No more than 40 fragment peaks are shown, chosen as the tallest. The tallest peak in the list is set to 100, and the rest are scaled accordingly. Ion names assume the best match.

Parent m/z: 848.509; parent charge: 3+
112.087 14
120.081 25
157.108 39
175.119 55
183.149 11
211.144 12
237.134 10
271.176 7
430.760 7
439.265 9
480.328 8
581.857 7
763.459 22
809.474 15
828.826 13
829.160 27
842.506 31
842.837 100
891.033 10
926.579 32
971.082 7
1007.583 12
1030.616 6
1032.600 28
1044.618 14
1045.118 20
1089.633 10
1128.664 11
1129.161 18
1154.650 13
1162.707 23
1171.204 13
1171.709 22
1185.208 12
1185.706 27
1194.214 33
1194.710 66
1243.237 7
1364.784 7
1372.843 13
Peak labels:
  112.087 imm(R-17)
  120.081 imm(F)
  157.108 y1-18
  175.119 y1
  183.149 int. PI-28
  211.144 int. PI
  237.134 b2-17
  271.176 y2-17
  430.760 b7(2+)
  439.265 y4-17
  480.328 b4
  581.857 y10-17(2+)
  763.459 b6
  809.474 b13(2+)
  842.506 y14(2+)
  842.837 precursor-17(3+)
  891.033 y15(2+)
  926.579 y8
  971.082 b16(2+)
  1007.583 b8
  1032.600 y17(2+)
  1044.618 b17(2+)
  1045.118 b17(2+) isotope
  1128.664 b19(2+)
  1129.161 b19(2+) isotope
  1154.650 b9
  1162.707 y10-17
  1185.208 b20(2+)
  1185.706 y20-17(2+)
  1194.214 y20(2+)
  1194.710 y20(2+) isotope
  1364.784 b11
  1372.843 y12-17
Ranking:
1) RPILPWPFFPLPRPILFPALR: high
Modified residues: none | Explained intensity: 88%

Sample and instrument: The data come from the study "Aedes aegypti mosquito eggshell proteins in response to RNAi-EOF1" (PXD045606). The origin of the sample is Aedes aegypti aegypti. Conditions of this sample: material: eggshell from mature ovarian follicles; extract: 6 M guanidine hydrochloride extraction, gel band; time: 4 days after blood meal. The proteins underwent trypsin digestion. Instrument: Q Exactive Plus.